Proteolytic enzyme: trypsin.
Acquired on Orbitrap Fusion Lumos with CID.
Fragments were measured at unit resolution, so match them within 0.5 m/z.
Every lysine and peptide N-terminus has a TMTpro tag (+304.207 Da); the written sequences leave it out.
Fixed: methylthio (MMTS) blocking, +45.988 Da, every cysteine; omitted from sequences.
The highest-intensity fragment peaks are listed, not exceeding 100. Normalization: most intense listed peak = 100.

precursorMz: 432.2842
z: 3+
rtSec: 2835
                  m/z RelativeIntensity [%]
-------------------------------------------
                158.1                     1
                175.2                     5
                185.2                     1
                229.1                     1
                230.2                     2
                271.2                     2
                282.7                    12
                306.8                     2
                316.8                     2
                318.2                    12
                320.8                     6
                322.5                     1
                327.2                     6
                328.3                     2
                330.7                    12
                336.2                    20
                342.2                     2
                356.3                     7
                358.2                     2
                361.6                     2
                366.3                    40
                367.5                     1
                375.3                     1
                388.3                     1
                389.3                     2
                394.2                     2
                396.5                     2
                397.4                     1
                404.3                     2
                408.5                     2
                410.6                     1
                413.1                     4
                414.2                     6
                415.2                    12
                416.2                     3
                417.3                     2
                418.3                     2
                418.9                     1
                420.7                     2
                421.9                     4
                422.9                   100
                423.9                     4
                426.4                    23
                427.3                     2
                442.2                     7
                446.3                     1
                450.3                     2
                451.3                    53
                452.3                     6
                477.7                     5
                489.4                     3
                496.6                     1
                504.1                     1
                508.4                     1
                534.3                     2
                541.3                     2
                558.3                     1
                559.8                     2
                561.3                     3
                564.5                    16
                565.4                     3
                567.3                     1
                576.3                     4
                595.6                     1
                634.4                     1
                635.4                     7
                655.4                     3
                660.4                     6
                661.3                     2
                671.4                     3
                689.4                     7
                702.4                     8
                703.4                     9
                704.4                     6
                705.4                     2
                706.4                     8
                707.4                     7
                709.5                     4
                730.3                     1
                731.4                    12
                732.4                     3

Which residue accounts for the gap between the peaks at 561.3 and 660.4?
The difference is 99.1, which corresponds to valine (V), residue mass 99.1.

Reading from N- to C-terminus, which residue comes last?
That is lysine (K).

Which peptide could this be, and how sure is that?
- AQGVAIK 90%

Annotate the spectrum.
422.9 = b6++; 451.3 = y1; 366.3 = b5++; 426.4 = precursor-H2O+++; 564.5 = y2; 731.4 = b5; 282.7 = y2++; 330.7 = b4++; 318.2 = y3++; 703.4 = a5; 635.4 = y3; 452.3 = y1 M+1; 660.4 = b4; 565.4 = y2 M+1; 732.4 = b5 M+1; 561.3 = b3; 661.3 = b4 M+1